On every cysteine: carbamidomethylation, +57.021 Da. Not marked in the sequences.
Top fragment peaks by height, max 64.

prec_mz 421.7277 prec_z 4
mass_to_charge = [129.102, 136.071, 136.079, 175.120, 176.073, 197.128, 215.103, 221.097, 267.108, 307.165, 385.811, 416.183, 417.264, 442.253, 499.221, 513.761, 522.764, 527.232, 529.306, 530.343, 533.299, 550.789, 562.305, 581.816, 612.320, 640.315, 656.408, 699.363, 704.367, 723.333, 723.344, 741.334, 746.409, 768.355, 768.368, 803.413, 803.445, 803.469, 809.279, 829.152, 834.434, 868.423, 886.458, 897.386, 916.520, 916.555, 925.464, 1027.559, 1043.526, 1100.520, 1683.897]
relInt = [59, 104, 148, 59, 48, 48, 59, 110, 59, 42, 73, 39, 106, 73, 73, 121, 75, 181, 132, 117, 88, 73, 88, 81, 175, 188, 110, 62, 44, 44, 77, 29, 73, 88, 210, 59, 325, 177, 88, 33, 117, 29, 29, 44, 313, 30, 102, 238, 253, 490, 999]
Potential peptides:
1) LM(+15.99)HEIQIGSELNKR 0.99
Mods: oxidation on M2
Formula: C71H122N22O23S
Intensity explained: 47%
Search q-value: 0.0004
Order not shown by the fragments: L1-E4, S9-E10, N12-K13
Peak annotations: 175.120 y1; 417.264 y3; 530.343 y4; 746.409 y6; 803.445 y7; 916.520 y8; 527.232 b4; 640.315 b5; 768.368 b6; 1027.559 y9-NH3; 197.128 b2-CH4SO; 612.320 a5; 1683.897 p

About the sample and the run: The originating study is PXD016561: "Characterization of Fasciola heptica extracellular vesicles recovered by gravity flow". Sampled organism(s): Fasciola hepatica. Extracellular vesicles from 5 h adult worm excretory-secretory culture, concentrated by gravity flow dialysis (1000 kDa) and 0.2 µm filtered; in-solution trypsin digestion, C18 stage tip, nanoLC-ESI-MS/MS on Orbitrap Fusion, Mascot/Scaffold search. Sample details: material: extracellular vesicles from excretory-secretory products; time: adult stage, 5 h culture; extract: gravity flow dialysis isolation. The protein sample was treated with trypsin for digestion.